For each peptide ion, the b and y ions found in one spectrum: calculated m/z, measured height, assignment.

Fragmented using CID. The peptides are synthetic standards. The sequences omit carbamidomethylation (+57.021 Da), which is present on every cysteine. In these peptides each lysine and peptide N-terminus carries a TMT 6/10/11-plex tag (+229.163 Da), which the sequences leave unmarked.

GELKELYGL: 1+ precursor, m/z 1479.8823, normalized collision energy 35
529.318 ... 3 <b3> | 886.576 ... 35 <b4> | 951.571 ... 10 <y6> | 1015.619 ... 83 <b5> | 1064.655 ... 14 <y7> | 1128.703 ... 79 <b6> | 1193.698 ... 4 <y8> | 1291.766 ... 100 <b7>
1348.788 ... 41 <b8>

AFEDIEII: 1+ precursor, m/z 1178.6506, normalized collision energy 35
448.276 ... 3 <b2> | 577.318 ... 8 <b3> | 692.345 ... 60 <b4> | 805.429 ... 28 <b5> | 934.472 ... 99 <b6> | 1047.556 ... 100 <b7>

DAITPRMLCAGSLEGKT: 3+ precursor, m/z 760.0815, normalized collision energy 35
345.197 ... 34 <b1> | 388.739 ... 5 <y5 2+> | 416.234 ... 13 <b2> | 442.264 ... 11 <b6 2+> | 477.323 ... 3 <y2> | 529.318 ... 24 <b3> | 534.345 ... 47 <y3> | 564.326 ... 8 <b8 2+>
630.366 ... 42 <b4> | 632.842 ... 5 <y10 2+> | 644.341 ... 42 <b9 2+> | 663.387 ... 29 <y4> | 679.860 ... 13 <b10 2+> | 698.362 ... 8 <y11 2+> | 708.370 ... 13 <b11 2+> | 727.419 ... 16 <b5>
751.886 ... 18 <b12 2+> | 776.472 ... 13 <y5> | 808.429 ... 16 <b13 2+> | 824.939 ... 18 <y13 2+> | 863.504 ... 8 <y6> | 872.950 ... 74 <b14 2+> | 875.463 ... 24 <y14 2+> | 901.461 ... 13 <b15 2+>
920.525 ... 21 <y7> | 932.005 ... 29 <y15 2+> | 967.524 ... 100 <y16 2+> | 991.562 ... 18 <y8> | 1151.593 ... 8 <y9> | 1264.677 ... 3 <y10> | 1395.717 ... 8 <y11>

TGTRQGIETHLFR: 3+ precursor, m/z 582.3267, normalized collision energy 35
175.119 ... 18 <y1> | 286.669 ... 2 <y4 2+> | 322.187 ... 18 <y2> | 323.198 ... 29 <b4 2+> | 331.218 ... 6 <b1> | 337.193 ... 8 <y5 2+> | 387.227 ... 6 <b5 2+> | 388.239 ... 8 <b2>
401.714 ... 8 <y6 2+> | 415.738 ... 12 <b6 2+> | 435.271 ... 16 <y3> | 458.256 ... 14 <y7 2+> | 472.280 ... 14 <b7 2+> | 486.767 ... 8 <y8 2+> | 489.287 ... 14 <b3> | 536.801 ... 71 <b8 2+>
550.796 ... 37 <y9 2+> | 572.330 ... 35 <y4> | 587.325 ... 20 <b9 2+> | 628.847 ... 16 <y10 2+> | 645.388 ... 10 <b4> | 655.854 ... 86 <b10 2+> | 673.378 ... 45 <y5> | 679.370 ... 18 <y11 2+>
707.881 ... 24 <y12 2+> | 712.396 ... 100 <b11 2+> | 773.447 ... 18 <b5> | 785.931 ... 80 <b12 2+> | 802.421 ... 33 <y6> | 915.505 ... 24 <y7> | 972.526 ... 12 <y8> | 1072.595 ... 2 <b8>
1100.585 ... 10 <y9> | 1173.642 ... 4 <b9>